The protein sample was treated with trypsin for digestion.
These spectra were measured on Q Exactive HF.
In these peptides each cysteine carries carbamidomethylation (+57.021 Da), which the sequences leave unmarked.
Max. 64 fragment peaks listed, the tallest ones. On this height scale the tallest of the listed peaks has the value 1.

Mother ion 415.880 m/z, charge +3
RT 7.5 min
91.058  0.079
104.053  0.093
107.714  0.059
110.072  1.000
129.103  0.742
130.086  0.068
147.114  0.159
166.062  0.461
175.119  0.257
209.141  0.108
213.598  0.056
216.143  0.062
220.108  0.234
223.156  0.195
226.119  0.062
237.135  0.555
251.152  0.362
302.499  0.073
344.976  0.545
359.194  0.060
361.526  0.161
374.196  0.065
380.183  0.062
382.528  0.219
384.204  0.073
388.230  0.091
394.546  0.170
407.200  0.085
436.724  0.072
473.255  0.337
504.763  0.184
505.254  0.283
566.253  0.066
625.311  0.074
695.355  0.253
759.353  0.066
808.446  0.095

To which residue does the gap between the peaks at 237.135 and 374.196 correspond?
The difference is 137.061, which corresponds to histidine (H), residue mass 137.059.

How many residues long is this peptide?
The peptide has 10 residues.

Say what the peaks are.
m/z 175.12: y(1)
m/z 388.23: y(3)
m/z 759.35: y(6)
m/z 380.18: y(6)(2+)
m/z 436.72: y(7)(2+)
m/z 505.25: y(8)(2+)
m/z 237.14: b(2)
m/z 374.20: b(3)
m/z 695.36: y(6)-64
m/z 808.45: y(7)-64
m/z 473.26: y(8)-64(2+)
m/z 209.14: a(2)
m/z 394.55: parent-64(3+)
m/z 104.05: immonium M
m/z 110.07: immonium H

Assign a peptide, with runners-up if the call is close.
VHHLSM[Oxidation]HNVR (99%)

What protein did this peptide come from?
Uncharacterized protein (107980893, A0A7M7IQM1), residues 309 to 318.

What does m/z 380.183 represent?
The ion y(6)(2+) accounts for m/z 380.183: the last 6 residues (SMHNVR), charge 2+.

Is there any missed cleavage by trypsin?
The peptide contains none.